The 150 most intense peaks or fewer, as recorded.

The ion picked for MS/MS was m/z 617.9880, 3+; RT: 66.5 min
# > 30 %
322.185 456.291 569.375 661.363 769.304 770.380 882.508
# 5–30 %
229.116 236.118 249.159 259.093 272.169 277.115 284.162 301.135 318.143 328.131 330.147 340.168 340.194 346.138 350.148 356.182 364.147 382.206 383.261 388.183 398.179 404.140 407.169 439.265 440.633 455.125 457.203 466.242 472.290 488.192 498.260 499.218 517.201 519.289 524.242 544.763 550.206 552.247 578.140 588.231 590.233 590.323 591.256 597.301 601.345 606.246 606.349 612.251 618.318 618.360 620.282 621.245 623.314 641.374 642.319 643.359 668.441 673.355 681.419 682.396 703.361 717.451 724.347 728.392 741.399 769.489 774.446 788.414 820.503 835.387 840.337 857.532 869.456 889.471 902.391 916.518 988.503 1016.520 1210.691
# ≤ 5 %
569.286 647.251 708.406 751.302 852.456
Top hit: EAFEEYINSTVLPALR
Conf.: 0.90
Formula: C84H130N20O27 | Mass error: +0.4 ppm | Intensity explained: 25% | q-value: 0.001 | Precursor neutral mass: 1850.942 Da
Explained peaks: 330.147 b3-H2O, 439.265 y4-NH3, 456.291 y4, 569.375 y5, 588.231 b5-H2O, 606.246 b5, 668.441 y6, 751.302 b6-H2O, 769.304 b6, 769.489 y7

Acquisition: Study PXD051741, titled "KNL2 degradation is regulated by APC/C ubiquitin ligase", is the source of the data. Species of origin: Arabidopsis thaliana. Conditions of this sample: extract: IgG bead affinity purification, in-gel tryptic digest. Enzymatic digestion was performed using trypsin. The instrument used was maXis.